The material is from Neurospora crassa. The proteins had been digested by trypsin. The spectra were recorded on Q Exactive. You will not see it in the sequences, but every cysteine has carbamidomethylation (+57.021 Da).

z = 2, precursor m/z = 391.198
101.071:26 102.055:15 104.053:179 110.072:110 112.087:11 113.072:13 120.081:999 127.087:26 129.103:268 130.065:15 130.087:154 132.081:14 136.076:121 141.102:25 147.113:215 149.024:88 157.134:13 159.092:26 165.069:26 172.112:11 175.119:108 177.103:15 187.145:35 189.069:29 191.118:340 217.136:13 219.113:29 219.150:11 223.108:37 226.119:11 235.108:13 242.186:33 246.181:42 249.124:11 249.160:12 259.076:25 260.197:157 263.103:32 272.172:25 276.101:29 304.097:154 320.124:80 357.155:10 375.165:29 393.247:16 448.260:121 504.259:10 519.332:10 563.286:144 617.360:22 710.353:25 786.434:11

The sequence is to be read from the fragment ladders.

Taking the precursor at m/z 391.198 with its charge of 2+, we get a neutral mass of 780.381 Da.

y-ion ladder, read starting at the C-terminus, from H2O plus a proton (19.018):
y1 147.113: +128.095 = K
y2 260.197: +113.084 = L/I
y4 448.260: +188.063 = possibly G + M, or S + T
y5 563.286: +115.026 = D
y6 710.353: +147.067 = F
Final y -> MH+: 71.04 = A

Putting the steps together: AFD(188.063 Da)LK. This is not a full sequence. I and L are not distinguished.

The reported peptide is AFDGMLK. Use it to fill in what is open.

188.063 Da is GM, whose residues add up to 188.062.
Peptide mass: 780.384 Da (calculated).

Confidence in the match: firm
Fragment annotation: 104.053: immonium M, 120.081: immonium F, 129.103: y1-H2O, 130.087: y1-NH3, 147.113: y1, 189.069: int GM, 191.118: a2, 219.113: b2, 235.108: int FD-CO, 242.186: y2-H2O, 260.197: y2, 263.103: int FD, 304.097: int DGM, 320.124: int FDG, 448.260: y4, 563.286: y5, 710.353: y6